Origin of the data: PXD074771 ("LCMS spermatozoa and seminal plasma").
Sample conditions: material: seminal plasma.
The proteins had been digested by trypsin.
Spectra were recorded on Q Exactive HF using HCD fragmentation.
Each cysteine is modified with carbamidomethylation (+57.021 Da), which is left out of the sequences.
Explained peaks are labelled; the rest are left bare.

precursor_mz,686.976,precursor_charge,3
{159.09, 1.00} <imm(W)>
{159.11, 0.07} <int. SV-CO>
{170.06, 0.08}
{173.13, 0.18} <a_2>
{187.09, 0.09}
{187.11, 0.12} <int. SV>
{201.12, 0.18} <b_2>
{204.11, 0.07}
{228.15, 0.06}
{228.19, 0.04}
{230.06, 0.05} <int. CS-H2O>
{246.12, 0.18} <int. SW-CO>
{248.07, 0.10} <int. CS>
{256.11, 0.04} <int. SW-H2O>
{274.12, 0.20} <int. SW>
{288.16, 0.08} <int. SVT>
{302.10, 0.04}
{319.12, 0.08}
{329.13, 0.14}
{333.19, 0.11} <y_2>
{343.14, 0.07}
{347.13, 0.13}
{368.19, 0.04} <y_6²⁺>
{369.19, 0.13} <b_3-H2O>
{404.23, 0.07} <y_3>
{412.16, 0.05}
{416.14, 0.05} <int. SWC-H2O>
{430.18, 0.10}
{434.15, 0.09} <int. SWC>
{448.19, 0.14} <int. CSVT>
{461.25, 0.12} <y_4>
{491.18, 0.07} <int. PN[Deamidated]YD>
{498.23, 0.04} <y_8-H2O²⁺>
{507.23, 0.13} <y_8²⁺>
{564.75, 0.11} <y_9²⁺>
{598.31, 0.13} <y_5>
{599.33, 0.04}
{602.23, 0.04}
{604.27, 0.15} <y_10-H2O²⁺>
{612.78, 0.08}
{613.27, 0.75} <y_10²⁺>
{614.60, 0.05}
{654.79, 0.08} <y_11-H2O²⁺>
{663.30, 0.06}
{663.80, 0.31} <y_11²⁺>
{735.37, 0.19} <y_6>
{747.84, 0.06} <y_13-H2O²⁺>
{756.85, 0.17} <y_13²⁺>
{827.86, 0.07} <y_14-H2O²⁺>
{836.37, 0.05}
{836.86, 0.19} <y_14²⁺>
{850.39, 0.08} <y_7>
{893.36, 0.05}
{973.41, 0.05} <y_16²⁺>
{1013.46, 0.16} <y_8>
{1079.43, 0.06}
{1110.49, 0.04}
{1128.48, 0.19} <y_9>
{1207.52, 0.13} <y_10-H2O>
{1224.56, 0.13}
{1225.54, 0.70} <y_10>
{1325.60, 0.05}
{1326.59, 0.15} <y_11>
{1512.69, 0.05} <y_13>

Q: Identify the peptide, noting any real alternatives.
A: ISWCSVTPN[Deamidated]YDHHGAWK, secure

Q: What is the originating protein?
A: Seminal plasma protein HSP-1 (P81121), residues 102 to 118 (other genes whose proteins hold it: 3).

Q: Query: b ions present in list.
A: b2.

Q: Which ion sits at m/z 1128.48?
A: The ion y_9 accounts for m/z 1128.48: the last 9 residues (NYDHHGAWK), charge 1+.